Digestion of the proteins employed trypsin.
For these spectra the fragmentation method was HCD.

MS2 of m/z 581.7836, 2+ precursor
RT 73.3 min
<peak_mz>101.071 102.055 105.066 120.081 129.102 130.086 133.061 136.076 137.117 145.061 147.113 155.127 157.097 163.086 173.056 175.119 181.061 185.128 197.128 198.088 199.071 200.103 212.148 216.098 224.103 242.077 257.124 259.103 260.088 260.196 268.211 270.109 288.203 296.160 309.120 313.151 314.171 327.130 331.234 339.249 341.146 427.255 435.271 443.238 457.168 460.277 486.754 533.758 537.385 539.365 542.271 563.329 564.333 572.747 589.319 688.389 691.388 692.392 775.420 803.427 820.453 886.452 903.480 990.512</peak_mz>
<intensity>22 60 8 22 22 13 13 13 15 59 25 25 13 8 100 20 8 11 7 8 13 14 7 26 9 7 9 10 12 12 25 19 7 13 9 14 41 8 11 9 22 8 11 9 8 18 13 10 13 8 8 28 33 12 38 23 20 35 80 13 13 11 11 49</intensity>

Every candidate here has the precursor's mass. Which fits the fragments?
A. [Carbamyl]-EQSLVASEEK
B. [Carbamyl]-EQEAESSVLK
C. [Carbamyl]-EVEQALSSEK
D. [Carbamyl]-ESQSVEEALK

Option D, [Carbamyl]-ESQSVEEALK. Count of matched b and y ions: 4 for A, 4 for B, 3 for C and 11 for D.

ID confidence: secure, 99%
Peaks accounted for:
147.113,y1 +K
260.196,y2 +L
331.234,y3 +A
460.277,y4 +E
589.319,y5 +E
688.389,y6 +V
775.420,y7 +S
903.480,y8 +Q
990.512,y9 +S
173.056,b1 +[Carbamyl]-E
260.088,b2 +S
129.102,y1-H2O
130.086,y1-NH3
886.452,y8-NH3
443.238,y8-H2O^2
486.754,y9-H2O^2
242.077,b2-H2O
457.168,b4-H2O
145.061,a1
185.128,internal AL
198.088,internal SQ-H2O
216.098,internal SQ
296.160,internal EAL-H2O
314.171,internal EAL
101.071,Q immonium
102.055,E immonium